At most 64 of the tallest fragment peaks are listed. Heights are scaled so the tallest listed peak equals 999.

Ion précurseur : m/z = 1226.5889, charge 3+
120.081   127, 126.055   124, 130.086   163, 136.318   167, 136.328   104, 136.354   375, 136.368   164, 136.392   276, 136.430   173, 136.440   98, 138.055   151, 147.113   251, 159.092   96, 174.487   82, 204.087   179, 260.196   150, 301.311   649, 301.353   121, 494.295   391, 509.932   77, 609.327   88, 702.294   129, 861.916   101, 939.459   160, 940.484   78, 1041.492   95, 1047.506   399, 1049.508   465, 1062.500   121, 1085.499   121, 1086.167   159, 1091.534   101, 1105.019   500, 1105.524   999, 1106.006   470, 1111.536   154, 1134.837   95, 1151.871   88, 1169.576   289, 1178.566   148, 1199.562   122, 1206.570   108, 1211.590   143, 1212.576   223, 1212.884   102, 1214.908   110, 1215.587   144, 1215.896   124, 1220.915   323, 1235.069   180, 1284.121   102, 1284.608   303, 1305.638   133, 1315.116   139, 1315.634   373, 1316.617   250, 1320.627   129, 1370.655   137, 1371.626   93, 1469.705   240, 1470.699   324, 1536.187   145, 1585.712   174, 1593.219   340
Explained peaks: y1 = 147.113 | y2 = 260.196 | y4 = 494.295 | y5 = 609.327 | y8 = 939.459 | y10 = 1111.536 | y14 = 1469.705 | y25 2+ = 1315.116 | b11 = 1049.508 | b21 2+ = 1047.506 | b22 2+ = 1105.019 | y1-NH3 = 130.086 | prec-NH3 3+ = 1220.915 | F immonium = 120.081 | W immonium = 159.092 | b22 2+ isotope = 1105.524 | y14 isotope = 1470.699
Best hit: GDRAGVLAGHDNRVSCLGVTDDGMAVATGSWDSFLK
Estimated probability: 0.90
PTMs: none
Elemental formula: C155H245N47O53S2
Theoretical neutral mass: 3676.7362 Da
Error: +2.3 ppm
Matched intensity: 38%
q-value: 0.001
Organism: Mus musculus
Residues whose order the peaks leave open: G1-D11, N12-D21, G23-V26, A27-T28, G29-W31, S33-F34

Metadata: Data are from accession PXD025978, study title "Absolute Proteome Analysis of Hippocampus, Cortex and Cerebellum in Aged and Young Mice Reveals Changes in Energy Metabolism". Organism of origin: Mus musculus. Sample details: strain: C57BL/10J; extract: SDS lysate, MED FASP LysC and trypsin digest. Proteins were digested with trypsin. The measurements used Q Exactive HF as the mass spectrometer and HCD for fragmentation.